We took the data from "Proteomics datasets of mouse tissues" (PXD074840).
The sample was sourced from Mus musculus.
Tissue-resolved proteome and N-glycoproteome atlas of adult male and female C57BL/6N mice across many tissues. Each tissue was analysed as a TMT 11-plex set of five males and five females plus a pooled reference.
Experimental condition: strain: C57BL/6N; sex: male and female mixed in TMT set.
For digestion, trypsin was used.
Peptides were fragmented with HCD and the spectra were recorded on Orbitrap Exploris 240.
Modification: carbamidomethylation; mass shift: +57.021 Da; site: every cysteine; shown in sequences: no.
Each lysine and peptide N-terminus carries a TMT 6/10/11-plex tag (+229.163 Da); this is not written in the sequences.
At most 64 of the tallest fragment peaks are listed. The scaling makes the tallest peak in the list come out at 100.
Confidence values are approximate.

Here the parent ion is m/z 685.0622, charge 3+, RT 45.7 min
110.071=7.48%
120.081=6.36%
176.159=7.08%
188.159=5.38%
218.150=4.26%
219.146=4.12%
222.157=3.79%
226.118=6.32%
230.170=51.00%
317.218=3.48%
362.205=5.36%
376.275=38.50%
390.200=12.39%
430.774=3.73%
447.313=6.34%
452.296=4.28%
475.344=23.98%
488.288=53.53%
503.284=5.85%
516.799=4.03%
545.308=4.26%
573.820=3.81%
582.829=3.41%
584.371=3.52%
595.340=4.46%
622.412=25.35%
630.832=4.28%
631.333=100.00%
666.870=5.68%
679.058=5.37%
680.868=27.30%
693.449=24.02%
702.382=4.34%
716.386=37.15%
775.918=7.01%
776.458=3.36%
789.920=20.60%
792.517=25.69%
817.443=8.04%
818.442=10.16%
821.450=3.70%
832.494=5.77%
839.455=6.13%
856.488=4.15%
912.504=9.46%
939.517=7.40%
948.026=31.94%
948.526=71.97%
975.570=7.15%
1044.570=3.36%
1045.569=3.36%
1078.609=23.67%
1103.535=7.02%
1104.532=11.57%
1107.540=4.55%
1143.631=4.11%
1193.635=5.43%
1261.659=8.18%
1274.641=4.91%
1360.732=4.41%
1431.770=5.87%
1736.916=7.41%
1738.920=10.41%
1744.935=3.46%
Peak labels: y1 +K (376.275), y2 +V (475.344), y3 +F (622.412), y4 +A (693.449), y5 +V (792.517), y9 (1078.609), y10 +D (1193.635), y12^2+ +LK (832.494), b1 +C (390.200), b2 +L (503.284), b3^2+ +K (430.774), b4 +D (975.570), b4^2+ (488.288), b5^2+ +G (516.799), b6^2+ +G (545.308), b7^2+ +G (573.820), b8 +D (1261.659), b8^2+ (631.333), b9 +V (1360.732), b9^2+ (680.868), b10 +A (1431.770), b10^2+ (716.386), b11^2+ +F (789.920), b12^2+ +V (839.455), a1 (362.205), prec-H2O^3+ (679.058), imm. F (120.081), tag ion (230.170)
Putative IDs: {"CLKDGGGDVAFVK": "99%"}
Modified residues: only the fixed ones
Theoretical neutral mass: 2052.1646 Da
Matched intensity: 65%
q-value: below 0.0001
Neutral mass: 2052.165 Da
Order not shown by the fragments: none